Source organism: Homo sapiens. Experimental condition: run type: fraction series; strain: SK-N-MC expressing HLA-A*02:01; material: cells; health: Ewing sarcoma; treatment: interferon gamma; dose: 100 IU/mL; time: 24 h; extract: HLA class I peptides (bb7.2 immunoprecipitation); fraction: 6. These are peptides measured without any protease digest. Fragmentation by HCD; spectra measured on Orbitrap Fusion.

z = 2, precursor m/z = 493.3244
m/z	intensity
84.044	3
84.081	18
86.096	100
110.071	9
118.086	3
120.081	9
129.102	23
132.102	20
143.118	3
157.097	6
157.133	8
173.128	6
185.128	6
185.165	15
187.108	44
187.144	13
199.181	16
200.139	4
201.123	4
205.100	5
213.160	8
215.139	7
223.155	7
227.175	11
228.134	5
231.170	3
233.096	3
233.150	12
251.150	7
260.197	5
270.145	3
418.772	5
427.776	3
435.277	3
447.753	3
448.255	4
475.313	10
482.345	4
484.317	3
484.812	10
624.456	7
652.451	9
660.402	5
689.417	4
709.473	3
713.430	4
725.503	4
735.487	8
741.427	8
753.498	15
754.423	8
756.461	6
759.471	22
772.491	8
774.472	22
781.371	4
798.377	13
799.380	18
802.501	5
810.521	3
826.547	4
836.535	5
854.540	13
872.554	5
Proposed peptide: LLVRGLTTL
Confidence: almost certain
Elemental formula: C45H84N12O12; Share of listed intensity explained: 49%; Backbone bonds with an ion: 7 of 8; Source protein: Constitutive coactivator of peroxisome proliferator-activated receptor gamma (FAM120B, Q96EK7); Location: 775-783
Annotated peaks:
86.10: Imm-L/I
759.47: y7
132.10: y1
199.18: a2
185.17: int(LV-CO)
753.50: b7
854.54: b8
233.15: y2
227.18: b2
484.81: precursor-NH3++
652.45: b6
735.49: b7-H2O
213.16: int(LV)
624.46: a6
215.14: y2-H2O
872.55: y8
418.77: b8-H2O++
836.54: b8-H2O
660.40: y6
725.50: a7
482.35: b4
826.55: a8
484.32: precursor-H2O++
427.78: b8++